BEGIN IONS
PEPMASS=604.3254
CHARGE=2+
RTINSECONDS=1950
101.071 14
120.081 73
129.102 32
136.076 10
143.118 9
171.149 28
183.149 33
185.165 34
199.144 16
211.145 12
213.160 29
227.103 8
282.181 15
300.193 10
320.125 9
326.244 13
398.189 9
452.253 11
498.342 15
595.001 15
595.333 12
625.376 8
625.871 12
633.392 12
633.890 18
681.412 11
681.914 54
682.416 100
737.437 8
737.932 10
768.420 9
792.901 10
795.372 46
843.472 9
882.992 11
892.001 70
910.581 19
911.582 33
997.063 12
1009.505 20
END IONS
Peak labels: y7 at 795.372, y7^2+ at 398.189, y9 +TL at 1009.505, b2 +VV at 199.144, b3 +T at 300.193, y1-18 at 129.102, b3-18 at 282.181, a2 at 171.149, Imm-F at 120.081
Sequence: VVTLPFSMEGK (confidence 60%)
Measured neutral mass: 1206.636 Da

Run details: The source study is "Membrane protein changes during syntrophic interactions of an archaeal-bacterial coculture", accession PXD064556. Species listed for the study: Nitratidesulfovibrio vulgaris str. Hildenborough and Methanococcus maripaludis S2. Sample conditions: treatment: monoculture; material: whole cells; medium: CCMA medium, anaerobic, 37 °C; time: stationary phase. Protein digestion was performed with trypsin. Precursors were fragmented using HCD; instrument: Orbitrap Exploris 480.